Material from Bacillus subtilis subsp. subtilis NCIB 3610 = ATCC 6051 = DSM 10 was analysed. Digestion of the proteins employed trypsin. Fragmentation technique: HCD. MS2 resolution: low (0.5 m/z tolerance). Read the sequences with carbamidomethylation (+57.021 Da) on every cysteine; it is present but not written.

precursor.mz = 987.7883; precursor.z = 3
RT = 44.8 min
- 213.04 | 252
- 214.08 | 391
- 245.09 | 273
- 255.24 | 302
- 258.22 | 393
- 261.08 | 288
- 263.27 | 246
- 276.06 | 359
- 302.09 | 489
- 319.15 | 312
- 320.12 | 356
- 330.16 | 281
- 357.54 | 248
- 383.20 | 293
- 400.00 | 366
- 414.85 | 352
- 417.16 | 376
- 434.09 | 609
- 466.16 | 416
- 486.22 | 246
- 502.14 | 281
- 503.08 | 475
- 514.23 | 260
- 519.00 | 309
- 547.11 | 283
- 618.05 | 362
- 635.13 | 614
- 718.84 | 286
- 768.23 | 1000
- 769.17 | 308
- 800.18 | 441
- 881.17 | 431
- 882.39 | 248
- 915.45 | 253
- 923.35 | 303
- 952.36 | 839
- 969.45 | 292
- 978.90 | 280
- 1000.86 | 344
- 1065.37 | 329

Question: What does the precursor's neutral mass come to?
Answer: Take the m/z, subtract 1.00728, multiply what remains by 3, and you get 2960.343 Da.

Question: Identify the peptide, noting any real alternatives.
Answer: NGM[+15.9949]DLADEVGDETTGDM[+15.9949]LLAIHQNIEK (near certain)

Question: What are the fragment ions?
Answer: 276.06 is y2 | 434.09 is b4 | 486.22 is y4-17 | 503.08 is y4 | 547.11 is b5 | 618.05 is b6 | 768.23 is y6 | 769.17 is y6 iso1 | 800.18 is y14^2 | 881.17 is y7 | 915.45 is y16^2 | 952.36 is y8 | 1000.86 is y18^2 | 1065.37 is y9

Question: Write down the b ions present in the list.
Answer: b4, b5 and b6.

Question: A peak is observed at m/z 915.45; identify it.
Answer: Assignment for m/z 915.45: y16^2, i.e. the last 16 residues (ETTGDMLLAIHQNIEK), charge 2+.

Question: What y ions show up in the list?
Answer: y2, y4, y6, y7, y8, y9, y14, y16 and y18.

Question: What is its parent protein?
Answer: General stress protein 20U (dps, P80879), residues 109 to 135.